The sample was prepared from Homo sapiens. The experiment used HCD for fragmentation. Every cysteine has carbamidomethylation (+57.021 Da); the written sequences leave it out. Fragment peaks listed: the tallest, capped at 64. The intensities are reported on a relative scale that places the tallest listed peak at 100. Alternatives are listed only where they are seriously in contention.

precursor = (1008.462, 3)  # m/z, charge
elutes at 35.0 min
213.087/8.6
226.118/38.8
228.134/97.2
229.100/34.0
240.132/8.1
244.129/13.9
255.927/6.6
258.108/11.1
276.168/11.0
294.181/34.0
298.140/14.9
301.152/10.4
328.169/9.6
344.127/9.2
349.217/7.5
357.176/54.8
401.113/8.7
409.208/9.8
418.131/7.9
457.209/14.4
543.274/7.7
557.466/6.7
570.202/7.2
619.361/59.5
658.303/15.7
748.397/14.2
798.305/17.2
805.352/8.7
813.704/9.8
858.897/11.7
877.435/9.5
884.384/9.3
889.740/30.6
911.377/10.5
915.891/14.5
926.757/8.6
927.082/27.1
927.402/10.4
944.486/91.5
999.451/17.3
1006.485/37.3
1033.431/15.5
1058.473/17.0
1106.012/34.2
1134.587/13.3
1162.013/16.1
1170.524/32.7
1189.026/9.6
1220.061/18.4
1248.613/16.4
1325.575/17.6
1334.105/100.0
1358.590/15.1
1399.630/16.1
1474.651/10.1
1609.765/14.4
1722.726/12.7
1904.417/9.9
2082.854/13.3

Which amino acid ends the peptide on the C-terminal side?
R = arginine.

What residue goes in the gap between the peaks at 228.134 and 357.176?
The gap comes to 129.042. The residue that fits is glutamate (E), residue mass 129.043.

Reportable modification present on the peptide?
Negative.

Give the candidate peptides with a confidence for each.
NLEPMVEKQESENSCNKEEEPVFTR (99%)

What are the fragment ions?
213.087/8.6 ?
226.118/38.8 ?
228.134/97.2 b2
229.100/34.0 int. PM
240.132/8.1 ?
244.129/13.9 ?
255.927/6.6 ?
258.108/11.1 int. QE
276.168/11.0 y2
294.181/34.0 ?
298.140/14.9 ?
301.152/10.4 ?
328.169/9.6 int. PMV
344.127/9.2 ?
349.217/7.5 ?
357.176/54.8 b3
401.113/8.7 ?
409.208/9.8 ?
418.131/7.9 ?
457.209/14.4 int. EPMV
543.274/7.7 ?
557.466/6.7 ?
570.202/7.2 ?
619.361/59.5 y5
658.303/15.7 ?
748.397/14.2 y6
798.305/17.2 ?
805.352/8.7 y13(2+)
813.704/9.8 ?
858.897/11.7 ?
877.435/9.5 y7
884.384/9.3 ?
889.740/30.6 y22(3+)
911.377/10.5 ?
915.891/14.5 ?
926.757/8.6 ?
927.082/27.1 ?
927.402/10.4 ?
944.486/91.5 ?
999.451/17.3 ?
1006.485/37.3 y8
1033.431/15.5 y17-NH3(2+)
1058.473/17.0 ?
1106.012/34.2 y18(2+)
1134.587/13.3 y9
1162.013/16.1 y19-NH3(2+)
1170.524/32.7 y19(2+)
1189.026/9.6 ?
1220.061/18.4 y20(2+)
1248.613/16.4 y10
1325.575/17.6 y22-NH3(2+)
1334.105/100.0 y22(2+)
1358.590/15.1 ?
1399.630/16.1 ?
1474.651/10.1 ?
1609.765/14.4 ?
1722.726/12.7 ?
1904.417/9.9 ?
2082.854/13.3 ?